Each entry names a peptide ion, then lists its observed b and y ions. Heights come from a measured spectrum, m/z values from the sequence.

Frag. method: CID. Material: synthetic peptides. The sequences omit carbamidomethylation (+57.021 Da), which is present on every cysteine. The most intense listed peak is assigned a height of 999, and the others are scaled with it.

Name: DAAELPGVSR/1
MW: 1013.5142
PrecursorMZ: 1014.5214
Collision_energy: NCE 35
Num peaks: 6
418.241 10 y4
515.294 100 y5
628.378 470 y6
753.378 30 b8
828.457 30 y8
899.495 999 y9

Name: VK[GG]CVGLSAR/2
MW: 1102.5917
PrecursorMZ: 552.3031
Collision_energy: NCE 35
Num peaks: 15
175.119 20 y1
246.156 30 y2
333.188 150 y3
342.214 140 b2
429.729 10 b7²⁺
446.272 70 y4
502.244 390 b3
503.294 519 y5
601.313 130 b4
602.362 240 y6
658.334 20 b5
762.393 999 y7
771.418 100 b6
858.450 20 b7
929.487 20 b8

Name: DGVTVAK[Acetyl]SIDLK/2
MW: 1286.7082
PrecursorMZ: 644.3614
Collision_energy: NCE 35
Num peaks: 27
260.197 100 y2
272.124 90 b3
357.195 20 b7²⁺
373.172 110 b4
375.224 230 y3
400.711 20 b8²⁺
408.745 30 y7²⁺
457.253 10 b9²⁺
458.279 10 y8²⁺
472.240 150 b5
488.308 170 y4
508.803 200 y9²⁺
514.767 50 b10²⁺
543.277 160 b6
558.337 70 y10²⁺
571.309 20 b11²⁺
575.340 340 y5
586.848 30 y11²⁺
713.383 200 b7
745.445 320 y6
800.415 120 b8
816.483 999 y7
913.499 70 b9
915.551 270 y8
1016.599 519 y9
1028.526 130 b10
1141.610 210 b11

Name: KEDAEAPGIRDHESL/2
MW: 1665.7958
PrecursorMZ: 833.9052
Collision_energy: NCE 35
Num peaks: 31
258.145 20 b2
373.172 100 b3
444.209 30 b4
485.235 130 y4
512.265 20 y9²⁺
547.783 20 y10²⁺
573.251 110 b5
591.791 10 b11²⁺
600.262 30 y5
644.289 240 b6
647.823 20 y12²⁺
660.321 80 b12²⁺
705.336 60 y13²⁺
724.842 500 b13²⁺
741.341 10 b7
756.363 130 y6
768.358 110 b14²⁺
769.858 210 y14²⁺
798.363 20 b8
869.448 20 y7
911.447 80 b9
926.469 80 y8
1023.522 999 y9
1067.548 40 b10
1094.559 380 y10
1182.575 310 b11
1223.601 80 y11
1294.639 190 y12
1319.634 10 b12
1409.666 60 y13
1538.708 20 y14

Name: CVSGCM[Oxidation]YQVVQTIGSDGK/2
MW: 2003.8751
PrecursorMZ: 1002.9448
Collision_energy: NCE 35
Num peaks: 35
319.161 61 y3
347.138 61 b3
404.160 30 b4
406.193 136 y4
463.215 999 y5
502.275 136 y10²⁺
564.190 30 b5
566.304 30 y11²⁺
576.299 333 y6
647.836 45 y12²⁺
677.346 726 y7
711.226 61 b6
721.353 30 y13²⁺
801.369 91 y14²⁺
805.405 954 y8
829.879 45 y15²⁺
873.395 484 y16²⁺
874.289 348 b7
904.473 999 y9
922.930 121 y17²⁺
1101.416 484 b9
1131.600 363 y11
1200.485 681 b10
1294.664 227 y12
1328.543 333 b11
1429.591 212 b12
1441.699 91 y13
1542.675 409 b13
1599.696 76 b14
1601.730 61 y14
1658.751 151 y15
1686.728 61 b15
1745.783 212 y16
1801.755 61 b16
1858.777 30 b17

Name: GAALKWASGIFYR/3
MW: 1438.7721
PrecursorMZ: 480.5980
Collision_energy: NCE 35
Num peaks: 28
175.119 70 y1
200.103 100 b3
243.129 90 y3²⁺
299.671 100 y4²⁺
313.187 110 b4
314.184 20 b6²⁺
328.182 90 y5²⁺
338.182 190 y2
349.703 50 b7²⁺
371.698 160 y6²⁺
393.219 120 b8²⁺
407.216 10 y7²⁺
421.730 110 b9²⁺
441.282 60 b5
485.251 290 y3
500.256 30 y8²⁺
551.806 90 b11²⁺
564.303 160 y9²⁺
598.335 90 y4
620.846 320 y10²⁺
627.361 20 b6
655.356 300 y5
656.364 999 y11²⁺
698.398 110 b7
742.388 80 y6
785.430 100 b8
842.452 220 b9
955.536 50 b10

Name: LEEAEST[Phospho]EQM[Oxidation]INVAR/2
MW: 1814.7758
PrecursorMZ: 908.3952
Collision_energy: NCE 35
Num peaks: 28
345.224 160 y3
372.177 140 b3
424.226 30 y7²⁺
443.214 110 b4
459.267 979 y4
488.748 50 y8²⁺
572.352 999 y5
579.255 30 y9²⁺
659.288 80 b6
687.292 50 y11²⁺
719.387 460 y6
722.811 370 y12²⁺
787.332 310 y13²⁺
840.302 40 b7
847.445 829 y7
851.853 979 y14²⁺
969.345 120 b8
976.488 280 y8
1097.403 200 b9
1157.502 290 y9
1244.534 699 y10
1357.523 480 b11
1373.577 70 y11
1444.614 150 y12
1471.566 170 b12
1570.634 150 b13
1573.656 50 y13
1641.671 140 b14

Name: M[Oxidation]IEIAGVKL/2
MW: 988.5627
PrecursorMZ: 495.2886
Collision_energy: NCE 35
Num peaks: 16
260.197 500 y2
261.127 290 b2
359.265 20 y3
390.169 220 b3
416.287 220 y4
421.771 10 y8²⁺
429.741 120 b8²⁺
487.324 320 y5
503.253 50 b4
574.291 90 b5
600.408 220 y6
631.312 50 b6
729.451 719 y7
730.380 999 b7
842.535 30 y8
858.475 70 b8

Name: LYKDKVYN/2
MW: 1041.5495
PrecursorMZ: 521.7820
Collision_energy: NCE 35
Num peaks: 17
260.642 62 b4²⁺
262.147 37 y4²⁺
277.155 185 b2
296.124 148 y2
319.661 12 y5²⁺
374.224 62 b6²⁺
383.708 382 y6²⁺
395.193 86 y3
405.250 86 b3
455.755 703 b7²⁺
465.240 542 y7²⁺
638.314 419 y5
648.372 136 b5
747.440 259 b6
766.409 999 y6
910.503 123 b7
929.473 62 y7

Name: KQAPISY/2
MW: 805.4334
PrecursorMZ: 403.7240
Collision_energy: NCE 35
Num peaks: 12
182.081 639 y1
257.161 40 b2
269.113 779 y2
269.671 90 b5²⁺
313.187 80 b6²⁺
328.198 300 b3
382.197 70 y3
425.251 10 b4
479.250 350 y4
538.335 909 b5
550.287 120 y5
625.367 999 b6

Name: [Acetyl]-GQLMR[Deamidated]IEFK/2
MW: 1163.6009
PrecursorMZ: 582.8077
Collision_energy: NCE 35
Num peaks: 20
228.098 320 b2
268.658 40 y4²⁺
294.181 799 y2
341.182 849 b3
371.699 110 b6²⁺
412.720 90 y6²⁺
423.224 999 y3
436.221 130 b7²⁺
469.262 450 y7²⁺
472.222 539 b4
509.755 230 b8²⁺
533.292 420 y8²⁺
536.308 649 y4
629.308 380 b5
693.393 579 y5
742.392 709 b6
824.433 789 y6
871.434 989 b7
937.518 290 y7
1018.503 380 b8